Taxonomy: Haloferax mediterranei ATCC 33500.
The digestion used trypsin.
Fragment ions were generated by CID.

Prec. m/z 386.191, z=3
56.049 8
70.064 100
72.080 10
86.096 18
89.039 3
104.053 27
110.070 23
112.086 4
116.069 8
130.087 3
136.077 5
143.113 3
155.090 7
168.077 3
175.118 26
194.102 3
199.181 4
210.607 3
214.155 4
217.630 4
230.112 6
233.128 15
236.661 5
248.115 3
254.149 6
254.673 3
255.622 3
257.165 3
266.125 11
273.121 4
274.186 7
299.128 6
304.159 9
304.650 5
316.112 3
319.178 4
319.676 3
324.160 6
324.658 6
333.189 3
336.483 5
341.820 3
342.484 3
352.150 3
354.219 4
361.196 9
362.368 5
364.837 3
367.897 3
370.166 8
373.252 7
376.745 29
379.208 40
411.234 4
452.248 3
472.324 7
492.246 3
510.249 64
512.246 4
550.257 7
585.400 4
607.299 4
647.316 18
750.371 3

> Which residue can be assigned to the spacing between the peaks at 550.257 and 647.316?
The spacing of 97.059 matches proline (P), whose residue mass is 97.053.

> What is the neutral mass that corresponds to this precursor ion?
1155.551 Da, from (m/z − 1.00728) × 3.

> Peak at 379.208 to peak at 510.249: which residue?
A gap of 131.041 fits methionine (M), residue mass 131.040.

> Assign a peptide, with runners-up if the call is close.
HQIMPYPDR
ID confidence: near certain, 99%
Lower-ranked matches: none in contention

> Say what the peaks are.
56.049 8 none
70.064 100 P immonium
72.080 10 none
86.096 18 L/I immonium
89.039 3 none
104.053 27 M immonium
110.070 23 H immonium
112.086 4 R-NH3 immonium
116.069 8 none
130.087 3 none
136.077 5 Y immonium
143.113 3 none
155.090 7 none
168.077 3 none
175.118 26 y1
194.102 3 y3(2+)
199.181 4 none
210.607 3 none
214.155 4 none
217.630 4 none
230.112 6 none
233.128 15 none
236.661 5 none
248.115 3 b2-H2O
254.149 6 none
254.673 3 none
255.622 3 none
257.165 3 none
266.125 11 b2
273.121 4 y2-NH3
274.186 7 none
299.128 6 none
304.159 9 b5(2+)
304.650 5 none
316.112 3 none
319.178 4 none
319.676 3 none
324.160 6 y5(2+)
324.658 6 none
333.189 3 none
336.483 5 none
341.820 3 none
342.484 3 none
352.150 3 none
354.219 4 none
361.196 9 b3-H2O
362.368 5 none
364.837 3 none
367.897 3 none
370.166 8 y3-NH3
373.252 7 none
376.745 29 none
379.208 40 b3
411.234 4 none
452.248 3 none
472.324 7 none
492.246 3 b4-H2O
510.249 64 b4
512.246 4 none
550.257 7 y4
585.400 4 none
607.299 4 b5
647.316 18 y5
750.371 3 none